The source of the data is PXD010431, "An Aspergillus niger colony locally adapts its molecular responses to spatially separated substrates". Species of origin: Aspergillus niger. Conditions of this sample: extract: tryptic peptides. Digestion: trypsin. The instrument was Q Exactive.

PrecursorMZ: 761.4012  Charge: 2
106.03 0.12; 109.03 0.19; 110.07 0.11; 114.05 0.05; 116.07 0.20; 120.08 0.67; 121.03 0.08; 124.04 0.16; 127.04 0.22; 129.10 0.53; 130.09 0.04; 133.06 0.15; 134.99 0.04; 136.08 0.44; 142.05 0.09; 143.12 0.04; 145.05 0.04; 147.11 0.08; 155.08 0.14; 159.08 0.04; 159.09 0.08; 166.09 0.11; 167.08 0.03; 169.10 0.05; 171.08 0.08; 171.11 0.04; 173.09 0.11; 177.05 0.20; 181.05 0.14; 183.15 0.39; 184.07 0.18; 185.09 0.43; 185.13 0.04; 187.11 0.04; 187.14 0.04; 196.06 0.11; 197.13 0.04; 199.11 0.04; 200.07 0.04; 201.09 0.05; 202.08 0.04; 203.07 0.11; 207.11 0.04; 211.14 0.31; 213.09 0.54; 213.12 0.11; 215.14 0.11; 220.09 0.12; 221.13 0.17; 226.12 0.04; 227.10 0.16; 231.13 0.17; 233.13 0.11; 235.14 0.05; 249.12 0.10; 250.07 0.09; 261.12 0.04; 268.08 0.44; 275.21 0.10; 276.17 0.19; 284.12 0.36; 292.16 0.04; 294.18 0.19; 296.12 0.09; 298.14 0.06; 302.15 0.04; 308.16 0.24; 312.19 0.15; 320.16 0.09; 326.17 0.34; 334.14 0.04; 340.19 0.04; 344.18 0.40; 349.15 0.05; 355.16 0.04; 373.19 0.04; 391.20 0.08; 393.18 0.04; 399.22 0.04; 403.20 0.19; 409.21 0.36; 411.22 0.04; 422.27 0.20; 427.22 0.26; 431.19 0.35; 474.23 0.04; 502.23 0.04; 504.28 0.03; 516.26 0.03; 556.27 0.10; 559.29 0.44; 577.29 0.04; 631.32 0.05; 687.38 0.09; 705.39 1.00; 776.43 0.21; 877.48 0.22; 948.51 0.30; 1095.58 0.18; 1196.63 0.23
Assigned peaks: Imm-F 120.08 | y1-H2O 129.10 | y1-NH3 130.09 | y1 147.11 | a2 185.09 | b2 213.09 | int. APG 226.12 | y2 275.21 | int. PGE 284.12 | int. PLT-H2O 294.18 | int. TFA-H2O 302.15 | b3-H2O 308.16 | int. PLT 312.19 | int. TFA 320.16 | b3 326.17 | int. GEF 334.14 | int. APGE 355.16 | int. FATA 391.20 | a4 399.22 | b4-H2O 409.21 | y3 422.27 | b4 427.22 | int. PGEF 431.19 | b5-H2O 556.27 | int. PGEFK 559.29 | y6-H2O 687.38 | y6 705.39 | y7 776.43 | y8 877.48 | y9 948.51 | y10 1095.58 | y11 1196.63
What it could be:
1. DPLTFATAPGEFKK - near certain
Formula: C71H108N16O21
Precursor mass error: +0.2 ppm
Intensity explained: 52%
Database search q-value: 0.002
Peptide ends: one end was not made by the enzyme